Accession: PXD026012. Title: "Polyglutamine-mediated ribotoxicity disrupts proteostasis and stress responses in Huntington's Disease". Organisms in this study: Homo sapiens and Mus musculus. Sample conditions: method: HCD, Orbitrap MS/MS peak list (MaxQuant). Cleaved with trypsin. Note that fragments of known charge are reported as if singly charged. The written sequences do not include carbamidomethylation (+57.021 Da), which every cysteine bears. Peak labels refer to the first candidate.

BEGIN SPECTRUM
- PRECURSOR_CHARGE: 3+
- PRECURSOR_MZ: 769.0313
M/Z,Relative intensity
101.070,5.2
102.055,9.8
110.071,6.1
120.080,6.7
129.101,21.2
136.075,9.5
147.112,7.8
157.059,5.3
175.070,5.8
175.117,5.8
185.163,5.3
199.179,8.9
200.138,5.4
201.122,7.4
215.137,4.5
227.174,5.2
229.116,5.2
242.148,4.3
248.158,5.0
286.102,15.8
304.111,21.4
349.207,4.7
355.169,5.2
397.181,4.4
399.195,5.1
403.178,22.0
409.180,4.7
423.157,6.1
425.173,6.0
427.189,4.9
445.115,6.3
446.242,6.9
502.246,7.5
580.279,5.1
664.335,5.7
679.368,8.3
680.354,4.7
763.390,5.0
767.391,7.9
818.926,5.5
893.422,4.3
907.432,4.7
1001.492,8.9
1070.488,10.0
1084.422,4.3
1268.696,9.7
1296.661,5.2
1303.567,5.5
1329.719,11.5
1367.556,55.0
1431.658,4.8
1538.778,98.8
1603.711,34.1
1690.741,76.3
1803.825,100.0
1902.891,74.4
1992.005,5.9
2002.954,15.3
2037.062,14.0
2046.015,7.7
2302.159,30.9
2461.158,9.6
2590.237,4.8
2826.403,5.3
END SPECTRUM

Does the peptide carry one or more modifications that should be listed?
Nope.

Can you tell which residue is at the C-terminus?
The residue is lysine (K).

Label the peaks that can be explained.
1803.825 y15, 1690.741 y14, 1902.891 y16, 1603.711 y13, 403.178 b4, 304.111 b3, 129.101 y1-H2O, 286.102 b3-H2O, 102.055 immonium E, 136.075 immonium Y, 1001.492 y17²⁺, 147.112 y1, 502.246 b5, 201.122 LS internal, 175.070 b2, 157.059 b2-H2O, 101.070 immonium Q, 229.116 EV internal, 248.158 y2, 1431.658 y11, 349.207 y3

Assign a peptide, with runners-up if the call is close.
#1 SSEVVLSGDDEDYQRIYTTK - 99%